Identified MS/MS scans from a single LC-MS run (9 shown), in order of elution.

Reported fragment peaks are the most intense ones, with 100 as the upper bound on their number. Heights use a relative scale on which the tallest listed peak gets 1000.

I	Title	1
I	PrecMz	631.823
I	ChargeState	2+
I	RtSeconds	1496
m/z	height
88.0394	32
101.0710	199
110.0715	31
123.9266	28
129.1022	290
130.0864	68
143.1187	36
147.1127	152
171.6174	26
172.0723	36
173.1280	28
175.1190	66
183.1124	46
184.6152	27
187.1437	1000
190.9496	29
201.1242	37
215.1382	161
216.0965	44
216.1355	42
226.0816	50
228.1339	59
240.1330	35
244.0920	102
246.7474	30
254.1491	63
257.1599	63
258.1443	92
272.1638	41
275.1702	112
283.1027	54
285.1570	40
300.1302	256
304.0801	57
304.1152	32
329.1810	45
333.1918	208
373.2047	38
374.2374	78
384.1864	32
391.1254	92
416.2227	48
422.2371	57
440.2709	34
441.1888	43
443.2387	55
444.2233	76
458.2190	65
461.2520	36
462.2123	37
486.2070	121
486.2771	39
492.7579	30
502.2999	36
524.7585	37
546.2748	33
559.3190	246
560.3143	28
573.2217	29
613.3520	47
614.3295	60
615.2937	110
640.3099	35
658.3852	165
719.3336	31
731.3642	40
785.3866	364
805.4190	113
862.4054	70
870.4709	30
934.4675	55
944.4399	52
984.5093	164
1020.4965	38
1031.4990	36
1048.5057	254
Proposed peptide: TINEM(ox)VGQVQK (very strong, 99%)
Ions assigned: 101.0710 (Imm-Q), 129.1022 (y1-H2O), 130.0864 (y1-NH3), 147.1127 (y1), 187.1437 (a2), 215.1382 (b2), 216.0965 (NE-CO internal), 226.0816 (NE-H2O internal), 228.1339 (IN internal), 244.0920 (NE internal), 257.1599 (y2-H2O), 258.1443 (y2-NH3), 275.1702 (y2), 285.1570 (VGQ internal), 329.1810 (b3), 374.2374 (y3), 391.1254 (NEM(ox) internal), 458.2190 (b4), 492.7579 (y9-CH4SO^2+), 502.2999 (y4), 524.7585 (y9^2+), 559.3190 (y5), 658.3852 (y6), 805.4190 (y7), 870.4709 (y8-CH4SO), 934.4675 (y8), 984.5093 (y9-CH4SO), 1048.5057 (y9)

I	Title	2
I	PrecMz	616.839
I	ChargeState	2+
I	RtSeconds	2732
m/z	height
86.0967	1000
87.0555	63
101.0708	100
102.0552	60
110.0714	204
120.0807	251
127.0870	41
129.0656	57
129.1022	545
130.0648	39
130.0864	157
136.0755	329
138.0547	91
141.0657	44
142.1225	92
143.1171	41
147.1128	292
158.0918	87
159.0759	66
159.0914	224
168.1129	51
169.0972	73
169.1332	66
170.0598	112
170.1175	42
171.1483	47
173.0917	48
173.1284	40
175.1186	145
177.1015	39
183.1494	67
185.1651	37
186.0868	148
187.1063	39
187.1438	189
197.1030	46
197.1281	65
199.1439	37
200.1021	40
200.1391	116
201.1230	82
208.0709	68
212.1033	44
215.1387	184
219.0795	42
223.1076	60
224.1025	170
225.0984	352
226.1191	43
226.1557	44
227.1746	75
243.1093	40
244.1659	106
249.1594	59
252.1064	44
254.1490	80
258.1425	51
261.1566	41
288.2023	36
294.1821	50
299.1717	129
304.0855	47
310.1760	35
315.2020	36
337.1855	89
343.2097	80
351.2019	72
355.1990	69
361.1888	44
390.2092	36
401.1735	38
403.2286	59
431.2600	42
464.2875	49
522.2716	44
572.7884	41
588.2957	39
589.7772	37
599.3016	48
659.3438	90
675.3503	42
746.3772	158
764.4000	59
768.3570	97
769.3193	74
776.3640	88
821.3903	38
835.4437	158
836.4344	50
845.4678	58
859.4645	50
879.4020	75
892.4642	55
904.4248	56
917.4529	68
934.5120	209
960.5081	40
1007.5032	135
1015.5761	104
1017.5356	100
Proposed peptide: LTGTISGWTAPK via the M+1 peak (strong, 90%)
Ions assigned: 86.0967 (Imm-L/I), 129.1022 (y1-H2O), 130.0864 (y1-NH3), 147.1128 (y1), 159.0914 (Imm-W), 187.1438 (a2), 197.1281 (b2-H2O), 215.1387 (b2), 226.1557 (y2-H2O), 244.1659 (y2), 254.1490 (b3-H2O), 258.1425 (ISG internal), 315.2020 (y3), 355.1990 (b4-H2O), 659.3438 (y6), 746.3772 (y7), 859.4645 (y8), 960.5081 (y9), 1017.5356 (y10)
Likely co-fragmented peptide: NAIVAAYNQLR [z=2] - 175.1186 (y1), 186.0868 (b2), 288.2023 (y2), 299.1717 (b3), 764.4000 (y6), 835.4437 (y7), 934.5120 (y8)

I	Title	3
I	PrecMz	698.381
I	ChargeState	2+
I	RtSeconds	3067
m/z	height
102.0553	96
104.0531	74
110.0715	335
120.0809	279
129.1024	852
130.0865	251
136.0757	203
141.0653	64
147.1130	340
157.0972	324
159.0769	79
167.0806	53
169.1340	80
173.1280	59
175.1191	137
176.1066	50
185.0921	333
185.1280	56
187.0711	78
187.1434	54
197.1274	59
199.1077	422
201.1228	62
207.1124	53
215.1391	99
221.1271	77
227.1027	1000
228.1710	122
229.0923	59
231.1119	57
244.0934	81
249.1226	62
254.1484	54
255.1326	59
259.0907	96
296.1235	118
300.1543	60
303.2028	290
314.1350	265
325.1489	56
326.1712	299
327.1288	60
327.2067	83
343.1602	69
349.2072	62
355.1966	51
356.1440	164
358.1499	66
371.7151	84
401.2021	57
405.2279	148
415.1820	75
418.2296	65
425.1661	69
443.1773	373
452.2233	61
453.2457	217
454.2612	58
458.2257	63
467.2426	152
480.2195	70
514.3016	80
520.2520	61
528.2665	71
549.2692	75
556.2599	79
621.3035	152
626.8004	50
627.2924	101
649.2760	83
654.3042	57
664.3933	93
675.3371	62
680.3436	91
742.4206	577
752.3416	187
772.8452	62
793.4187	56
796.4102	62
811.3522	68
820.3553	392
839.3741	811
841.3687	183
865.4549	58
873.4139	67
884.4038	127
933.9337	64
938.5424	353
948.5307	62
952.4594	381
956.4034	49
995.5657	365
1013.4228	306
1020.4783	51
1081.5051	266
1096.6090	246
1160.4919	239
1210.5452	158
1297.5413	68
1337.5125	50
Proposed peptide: DAITGPVPLTAANR (strong, 90%)
Ions assigned: 159.0769 (a2), 175.1191 (y1), 187.0711 (b2), 300.1543 (b3), 371.7151 (y7^2+), 401.2021 (b4), 458.2257 (b5), 742.4206 (y7), 938.5424 (y9), 995.5657 (y10), 1096.6090 (y11)
Likely co-fragmented peptide: SPEEISMTDVMR [z=2] - 185.0921 (b2), 314.1350 (b3), 405.2279 (y3), 443.1773 (b4), 520.2520 (y4), 556.2599 (b5), 621.3035 (y5), 752.3416 (y6), 839.3741 (y7), 952.4594 (y8), 1081.5051 (y9), 1210.5452 (y10)

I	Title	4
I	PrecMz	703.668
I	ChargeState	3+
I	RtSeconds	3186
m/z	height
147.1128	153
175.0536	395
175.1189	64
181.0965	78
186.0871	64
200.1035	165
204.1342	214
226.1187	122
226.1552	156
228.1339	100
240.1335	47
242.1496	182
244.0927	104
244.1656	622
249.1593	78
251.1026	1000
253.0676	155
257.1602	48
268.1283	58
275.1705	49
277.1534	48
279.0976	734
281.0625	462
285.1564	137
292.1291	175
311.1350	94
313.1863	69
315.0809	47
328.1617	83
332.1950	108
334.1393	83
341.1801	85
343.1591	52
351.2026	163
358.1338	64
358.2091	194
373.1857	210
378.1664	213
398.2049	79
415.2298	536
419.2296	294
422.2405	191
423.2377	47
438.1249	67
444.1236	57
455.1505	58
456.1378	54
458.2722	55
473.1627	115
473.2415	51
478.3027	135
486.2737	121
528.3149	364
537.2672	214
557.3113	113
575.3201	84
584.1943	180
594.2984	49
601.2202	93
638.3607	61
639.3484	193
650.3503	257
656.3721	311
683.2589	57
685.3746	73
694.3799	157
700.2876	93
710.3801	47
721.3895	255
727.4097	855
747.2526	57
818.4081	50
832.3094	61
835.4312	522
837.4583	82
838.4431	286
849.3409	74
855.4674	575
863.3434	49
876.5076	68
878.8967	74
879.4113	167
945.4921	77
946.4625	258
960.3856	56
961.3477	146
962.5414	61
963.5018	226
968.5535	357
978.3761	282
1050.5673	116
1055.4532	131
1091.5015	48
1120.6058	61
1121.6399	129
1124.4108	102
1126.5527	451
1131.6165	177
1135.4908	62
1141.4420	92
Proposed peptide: DYVQDNNEYLQAQIGNPK (very strong, 99%)
Ions assigned: 147.1128 (y1), 200.1035 (QA internal), 226.1552 (y2-H2O), 228.1339 (VQ internal), 242.1496 (LQ internal), 244.0927 (QD internal), 244.1656 (y2), 249.1593 (YL-CO internal), 251.1026 (a2), 277.1534 (YL internal), 279.0976 (b2), 285.1564 (IGN internal), 313.1863 (LQA internal), 328.1617 (QAQ internal), 341.1801 (y3-NH3), 343.1591 (VQD internal), 358.1338 (QDN internal), 358.2091 (y3), 378.1664 (b3), 398.2049 (y4-NH3), 415.2298 (y4), 473.1627 (DNNE internal), 528.3149 (y5), 639.3484 (y6-NH3), 656.3721 (y6), 710.3801 (y7-NH3), 727.4097 (y7), 832.3094 (b7-NH3), 838.4431 (y8-NH3), 849.3409 (b7), 855.4674 (y8), 961.3477 (b8-NH3), 968.5535 (y9), 978.3761 (b8), 1124.4108 (b9-NH3), 1131.6165 (y10), 1141.4420 (b9)

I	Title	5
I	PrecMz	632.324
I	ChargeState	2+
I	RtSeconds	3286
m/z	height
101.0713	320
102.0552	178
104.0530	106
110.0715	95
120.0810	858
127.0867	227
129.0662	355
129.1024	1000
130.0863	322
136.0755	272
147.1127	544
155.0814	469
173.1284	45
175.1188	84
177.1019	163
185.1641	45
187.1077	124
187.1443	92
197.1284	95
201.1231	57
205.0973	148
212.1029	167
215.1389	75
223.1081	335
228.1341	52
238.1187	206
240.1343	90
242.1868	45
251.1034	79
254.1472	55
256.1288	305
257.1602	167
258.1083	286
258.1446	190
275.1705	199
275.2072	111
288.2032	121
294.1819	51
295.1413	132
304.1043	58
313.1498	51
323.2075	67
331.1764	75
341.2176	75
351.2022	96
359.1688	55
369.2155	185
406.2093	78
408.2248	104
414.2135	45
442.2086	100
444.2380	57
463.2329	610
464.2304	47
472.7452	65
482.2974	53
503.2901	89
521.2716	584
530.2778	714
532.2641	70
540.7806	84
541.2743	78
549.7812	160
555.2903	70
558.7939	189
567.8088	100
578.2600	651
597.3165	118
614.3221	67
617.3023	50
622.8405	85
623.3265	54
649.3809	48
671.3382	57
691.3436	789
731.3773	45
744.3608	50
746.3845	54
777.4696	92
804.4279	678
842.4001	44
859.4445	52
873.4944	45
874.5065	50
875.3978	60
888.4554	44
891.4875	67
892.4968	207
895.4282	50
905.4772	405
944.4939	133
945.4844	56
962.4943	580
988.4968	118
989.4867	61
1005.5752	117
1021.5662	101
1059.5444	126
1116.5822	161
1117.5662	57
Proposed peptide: FGPGTLIDGMQK (very strong, 99%)
Ions assigned: 101.0713 (Imm-Q), 104.0530 (Imm-M), 120.0810 (Imm-F), 127.0867 (GP-CO internal), 129.1024 (y1-H2O), 130.0863 (y1-NH3), 147.1127 (y1), 155.0814 (GP internal), 177.1019 (a2), 187.1443 (TL-CO internal), 197.1284 (TL-H2O internal), 205.0973 (b2), 212.1029 (GPG internal), 215.1389 (TL internal), 238.1187 (PGT-H2O internal), 256.1288 (PGT internal), 257.1602 (y2-H2O), 258.1446 (y2-NH3), 275.1705 (y2), 313.1498 (GPGT internal), 331.1764 (a4), 359.1688 (b4), 369.2155 (PGTL internal), 406.2093 (y3), 442.2086 (b5-H2O), 444.2380 (y8-H2O^2+), 463.2329 (y4), 472.7452 (y9-H2O^2+), 482.2974 (PGTLI internal), 521.2716 (y10-H2O^2+), 530.2778 (y10^2+), 549.7812 (y11-H2O^2+), 555.2903 (b6-H2O), 558.7939 (y11^2+), 578.2600 (y5), 623.3265 (parent-H2O^2+), 691.3436 (y6), 804.4279 (y7), 888.4554 (y8-NH3), 905.4772 (y8), 944.4939 (y9-H2O), 962.4943 (y9), 989.4867 (b10), 1059.5444 (y10), 1116.5822 (y11)

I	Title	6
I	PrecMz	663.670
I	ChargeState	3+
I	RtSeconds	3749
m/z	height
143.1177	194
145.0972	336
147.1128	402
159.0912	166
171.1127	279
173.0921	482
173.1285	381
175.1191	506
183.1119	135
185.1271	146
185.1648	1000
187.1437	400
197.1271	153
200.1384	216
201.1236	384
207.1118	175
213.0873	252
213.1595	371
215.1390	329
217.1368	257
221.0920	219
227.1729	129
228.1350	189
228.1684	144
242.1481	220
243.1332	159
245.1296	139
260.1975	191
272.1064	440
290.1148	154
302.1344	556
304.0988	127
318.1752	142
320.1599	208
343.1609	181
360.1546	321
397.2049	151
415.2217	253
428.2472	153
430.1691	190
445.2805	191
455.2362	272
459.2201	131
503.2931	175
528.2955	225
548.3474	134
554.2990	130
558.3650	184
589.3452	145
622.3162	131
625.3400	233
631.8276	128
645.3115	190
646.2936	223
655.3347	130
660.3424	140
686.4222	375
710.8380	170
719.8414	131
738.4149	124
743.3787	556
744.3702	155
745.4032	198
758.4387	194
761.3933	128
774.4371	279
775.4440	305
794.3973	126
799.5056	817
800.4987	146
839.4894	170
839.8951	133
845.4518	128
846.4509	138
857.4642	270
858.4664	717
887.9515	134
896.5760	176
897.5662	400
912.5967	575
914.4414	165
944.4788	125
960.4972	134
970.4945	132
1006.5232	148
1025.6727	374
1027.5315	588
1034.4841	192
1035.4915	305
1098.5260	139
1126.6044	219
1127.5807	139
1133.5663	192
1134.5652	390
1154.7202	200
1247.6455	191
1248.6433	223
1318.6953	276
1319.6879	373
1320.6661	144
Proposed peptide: ASMITPDFVGMTIAVHNGK (strong, 90%)
Ions assigned: 147.1128 (y1), 272.1064 (b3-H2O), 290.1148 (b3), 318.1752 (y3), 455.2362 (y4), 554.2990 (y5), 625.3400 (y6), 738.4149 (y7), 743.3787 (y14^2+), 839.4894 (y8), 970.4945 (y9), 1027.5315 (y10), 1126.6044 (y11)
Likely co-fragmented peptide: TAELLLQINAIK [z=2] - 173.0921 (b2), 260.1975 (y2), 302.1344 (b3), 686.4222 (y6), 799.5056 (y7), 1025.6727 (y9)

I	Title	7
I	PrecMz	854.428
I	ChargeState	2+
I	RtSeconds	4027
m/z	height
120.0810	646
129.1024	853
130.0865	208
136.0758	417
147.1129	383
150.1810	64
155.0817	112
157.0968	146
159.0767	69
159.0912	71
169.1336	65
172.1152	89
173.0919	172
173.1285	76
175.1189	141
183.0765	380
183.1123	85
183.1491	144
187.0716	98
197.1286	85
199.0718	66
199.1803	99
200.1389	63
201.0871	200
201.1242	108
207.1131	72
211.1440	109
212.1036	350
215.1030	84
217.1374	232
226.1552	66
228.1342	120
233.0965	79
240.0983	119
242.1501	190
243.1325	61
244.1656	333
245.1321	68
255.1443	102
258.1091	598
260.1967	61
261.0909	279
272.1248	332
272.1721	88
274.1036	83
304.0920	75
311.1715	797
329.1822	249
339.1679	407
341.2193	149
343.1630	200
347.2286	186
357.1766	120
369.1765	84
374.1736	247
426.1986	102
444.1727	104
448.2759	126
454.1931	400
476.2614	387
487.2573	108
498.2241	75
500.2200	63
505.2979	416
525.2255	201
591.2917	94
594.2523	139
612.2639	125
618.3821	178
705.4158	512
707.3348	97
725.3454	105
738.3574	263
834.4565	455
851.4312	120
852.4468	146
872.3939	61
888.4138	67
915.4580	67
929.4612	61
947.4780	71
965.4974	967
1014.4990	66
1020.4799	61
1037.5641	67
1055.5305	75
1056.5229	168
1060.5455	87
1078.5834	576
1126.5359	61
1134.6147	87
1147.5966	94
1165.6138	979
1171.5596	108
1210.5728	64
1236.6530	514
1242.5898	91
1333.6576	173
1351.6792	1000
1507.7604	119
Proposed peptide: EAGVDASLMESLGTSIK (very strong, 99%)
Ions assigned: 129.1024 (y1-H2O), 130.0865 (y1-NH3), 147.1129 (y1), 157.0968 (GV internal), 159.0767 (AS internal), 173.0919 (a2), 173.1285 (SL-CO internal), 183.0765 (b2-H2O), 183.1123 (SL-H2O internal), 187.0716 (DA internal), 201.0871 (b2), 201.1242 (SL internal), 215.1030 (VD internal), 217.1374 (LM-CO internal), 228.1342 (AGV internal), 233.0965 (ME-CO internal), 240.0983 (b3-H2O), 245.1321 (LM internal), 258.1091 (b3), 260.1967 (y2), 261.0909 (ME internal), 272.1248 (GVD internal), 274.1036 (DAS internal), 329.1822 (a4), 339.1679 (b4-H2O), 343.1630 (AGVD internal), 347.2286 (y3), 357.1766 (b4), 374.1736 (LME internal), 448.2759 (y4), 454.1931 (b5-H2O), 505.2979 (y5), 525.2255 (b6-H2O), 612.2639 (b7-H2O), 618.3821 (y6), 705.4158 (y7), 725.3454 (b8-H2O), 834.4565 (y8), 947.4780 (y9-H2O), 965.4974 (y9), 1078.5834 (y10), 1147.5966 (y11-H2O), 1165.6138 (y11), 1236.6530 (y12), 1333.6576 (y13-H2O), 1351.6792 (y13), 1507.7604 (y15)

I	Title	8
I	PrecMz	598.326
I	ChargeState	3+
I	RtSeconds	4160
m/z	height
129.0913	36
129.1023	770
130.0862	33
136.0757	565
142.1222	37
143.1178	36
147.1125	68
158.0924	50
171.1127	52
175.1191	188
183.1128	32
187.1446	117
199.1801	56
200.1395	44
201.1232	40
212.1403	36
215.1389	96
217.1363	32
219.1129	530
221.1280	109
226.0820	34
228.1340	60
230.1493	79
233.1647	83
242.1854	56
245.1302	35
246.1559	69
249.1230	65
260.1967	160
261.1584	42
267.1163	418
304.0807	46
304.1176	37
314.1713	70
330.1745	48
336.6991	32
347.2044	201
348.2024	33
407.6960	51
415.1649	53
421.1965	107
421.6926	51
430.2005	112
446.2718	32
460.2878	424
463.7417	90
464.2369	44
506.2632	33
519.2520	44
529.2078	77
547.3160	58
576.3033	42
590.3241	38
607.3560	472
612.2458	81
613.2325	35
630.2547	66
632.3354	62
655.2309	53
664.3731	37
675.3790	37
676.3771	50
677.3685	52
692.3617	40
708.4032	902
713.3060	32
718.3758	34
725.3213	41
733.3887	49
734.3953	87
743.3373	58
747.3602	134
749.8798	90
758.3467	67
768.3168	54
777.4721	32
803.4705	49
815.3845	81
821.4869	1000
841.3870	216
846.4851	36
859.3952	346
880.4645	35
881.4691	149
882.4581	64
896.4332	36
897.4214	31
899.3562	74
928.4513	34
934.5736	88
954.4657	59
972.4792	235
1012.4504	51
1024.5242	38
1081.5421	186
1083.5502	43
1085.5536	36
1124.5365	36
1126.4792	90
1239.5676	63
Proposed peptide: KTPGMENTIITFLTAR (very strong, 99%)
Ions assigned: 158.0924 (y1-NH3), 175.1191 (y1), 187.1446 (TI-CO internal), 212.1403 (b2-H2O), 215.1389 (TI internal), 221.1280 (TF-CO internal), 230.1493 (b2), 233.1647 (FL-CO internal), 246.1559 (y2), 249.1230 (TF internal), 261.1584 (FL internal), 330.1745 (y3-NH3), 347.2044 (y3), 415.1649 (PGME internal), 421.1965 (b8-H2O^2+), 421.6926 (b8-NH3^2+), 430.2005 (b8^2+), 460.2878 (y4), 529.2078 (PGMEN internal), 590.3241 (y5-NH3), 607.3560 (y5), 630.2547 (PGMENT internal), 708.4032 (y6), 758.3467 (b7), 803.4705 (y7-H2O), 821.4869 (y7), 841.3870 (b8-H2O), 859.3952 (b8), 934.5736 (y8), 954.4657 (b9-H2O), 972.4792 (b9), 1085.5536 (b10)

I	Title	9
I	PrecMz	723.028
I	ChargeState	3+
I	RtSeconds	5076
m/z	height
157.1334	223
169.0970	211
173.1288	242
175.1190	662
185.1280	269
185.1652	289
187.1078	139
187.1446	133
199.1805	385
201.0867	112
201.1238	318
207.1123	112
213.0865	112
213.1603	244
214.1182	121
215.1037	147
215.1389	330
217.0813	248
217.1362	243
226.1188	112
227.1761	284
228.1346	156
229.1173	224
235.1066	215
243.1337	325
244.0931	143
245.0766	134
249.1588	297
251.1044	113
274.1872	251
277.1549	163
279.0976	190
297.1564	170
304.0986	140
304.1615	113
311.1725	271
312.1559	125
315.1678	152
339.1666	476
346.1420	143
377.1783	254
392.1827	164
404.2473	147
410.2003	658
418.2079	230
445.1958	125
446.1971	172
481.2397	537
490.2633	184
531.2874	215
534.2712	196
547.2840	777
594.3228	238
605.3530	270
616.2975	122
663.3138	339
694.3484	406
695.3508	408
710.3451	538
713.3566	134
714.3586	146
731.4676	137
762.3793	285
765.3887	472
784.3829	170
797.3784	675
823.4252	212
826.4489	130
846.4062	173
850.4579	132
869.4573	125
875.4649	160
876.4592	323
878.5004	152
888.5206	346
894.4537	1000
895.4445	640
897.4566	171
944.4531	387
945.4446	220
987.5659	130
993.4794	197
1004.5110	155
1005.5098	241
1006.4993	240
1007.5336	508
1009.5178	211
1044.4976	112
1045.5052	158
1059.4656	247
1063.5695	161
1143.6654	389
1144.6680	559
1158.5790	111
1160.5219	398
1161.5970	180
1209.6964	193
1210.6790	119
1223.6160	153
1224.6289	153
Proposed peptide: LTGLHETAAITDFSYGISDR (very strong, 99%)
Ions assigned: 175.1190 (y1), 187.1446 (a2), 215.1389 (b2), 377.1783 (y3), 481.2397 (LHET internal), 490.2633 (y4), 547.2840 (y5), 710.3451 (y6), 797.3784 (y7), 823.4252 (b8), 876.4592 (b9-H2O), 894.4537 (b9), 944.4531 (y8), 1059.4656 (y9), 1160.5219 (y10), 1223.6160 (b12), 1224.6289 (b12 iso1)
Likely co-fragmented peptide: VDMVDDEELLELVEMEVR [z=3] - 215.1037 (b2), 274.1872 (y2), 346.1420 (b3), 534.2712 (y4), 663.3138 (y5), 762.3793 (y6), 875.4649 (y7), 1004.5110 (y8)

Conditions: Sampled organism(s): Maribacter sp. MAR_2009_72. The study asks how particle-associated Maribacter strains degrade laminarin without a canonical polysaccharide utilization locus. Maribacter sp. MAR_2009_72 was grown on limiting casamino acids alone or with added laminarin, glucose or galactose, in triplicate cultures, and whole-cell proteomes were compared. Sample conditions: strain: MAR_2009_72 (DSM 29384); material: cells; medium: HaHa_100V with 0.3 g/L casamino acids; treatment: galactose; dose: 2 g/L; time: harvest at OD600 0.25. Proteolytic enzyme: trypsin. MS instrument: Q Exactive HF | fragmentation: HCD.